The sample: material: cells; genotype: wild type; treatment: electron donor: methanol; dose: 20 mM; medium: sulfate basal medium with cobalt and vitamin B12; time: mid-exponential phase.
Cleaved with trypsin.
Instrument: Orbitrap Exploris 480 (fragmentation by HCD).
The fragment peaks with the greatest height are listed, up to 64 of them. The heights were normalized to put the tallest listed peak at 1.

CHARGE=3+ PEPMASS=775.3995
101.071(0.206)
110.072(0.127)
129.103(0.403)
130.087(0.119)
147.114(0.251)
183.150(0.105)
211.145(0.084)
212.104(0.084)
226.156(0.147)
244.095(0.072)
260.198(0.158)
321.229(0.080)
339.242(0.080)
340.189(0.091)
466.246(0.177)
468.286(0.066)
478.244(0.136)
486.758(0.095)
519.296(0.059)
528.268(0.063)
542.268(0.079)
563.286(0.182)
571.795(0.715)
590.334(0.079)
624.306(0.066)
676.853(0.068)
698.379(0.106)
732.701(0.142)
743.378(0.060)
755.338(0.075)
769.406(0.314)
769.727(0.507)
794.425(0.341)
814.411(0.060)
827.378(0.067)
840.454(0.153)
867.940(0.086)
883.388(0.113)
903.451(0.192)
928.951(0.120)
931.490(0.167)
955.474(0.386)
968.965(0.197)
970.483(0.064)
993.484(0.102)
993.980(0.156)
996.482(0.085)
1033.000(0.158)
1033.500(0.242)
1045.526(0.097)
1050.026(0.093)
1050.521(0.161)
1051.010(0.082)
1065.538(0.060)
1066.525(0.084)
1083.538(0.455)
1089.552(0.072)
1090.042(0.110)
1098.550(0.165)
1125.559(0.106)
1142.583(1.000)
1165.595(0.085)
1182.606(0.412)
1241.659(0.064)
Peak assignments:
147.114 y1 +K
260.198 y2 +L
519.296 y4 +MQ
590.334 y5 +A
794.425 y7 +GF
931.490 y8 +H
466.246 y8 2+
1045.526 y9 +N
1142.583 y10 +P
571.795 y10 2+
1241.659 y11 +V
928.951 y17 2+
993.484 y18 2+ +E
1050.026 y19 2+ +L
1098.550 y20 2+ +P
732.701 y20 3+
226.156 b2 +KP
339.242 b3 +L
468.286 b4 +E
698.379 b6 +TE
769.406 b7 +A
840.454 b8 +A
955.474 b9 +D
478.244 b9 2+
1083.538 b10 +Q
542.268 b10 2+
1182.606 b11 +V
867.940 b16 2+
903.451 b17 2+ +A
968.965 b18 2+ +M
1033.000 b19 2+ +Q
1089.552 b20 2+ +L
129.103 y1-H2O
130.087 y1-NH3
1125.559 y10-NH3
563.286 y10-NH3 2+
676.853 y12-NH3 2+
1090.042 y20-NH3 2+
321.229 b3-H2O
1065.538 b10-H2O
1066.525 b10-NH3
1165.595 b11-NH3
769.727 precursor-NH3 3+
183.150 int(PL-CO)
211.145 int(PL)
212.104 int(PN)
244.095 int(DQ)
340.189 int(PLE)
101.071 imm(Q)
110.072 imm(H)
993.980 y18 2+ isotope
1033.500 b19 2+ isotope
1050.521 y19 2+ isotope
Candidate: KPLETEAADQVPNHGFAMQLK 0.99
Mods: none
Precursor mass error: +5.8 ppm
Source protein: Pyruvate:ferredoxin oxidoreductase (nifJ, A0A4P6HK05)
Location: 765-785
Neutral mass: 2323.177 Da
Specificity: one end was not made by the enzyme
Order not fixed by the main ion series: T5-E6, G15-F16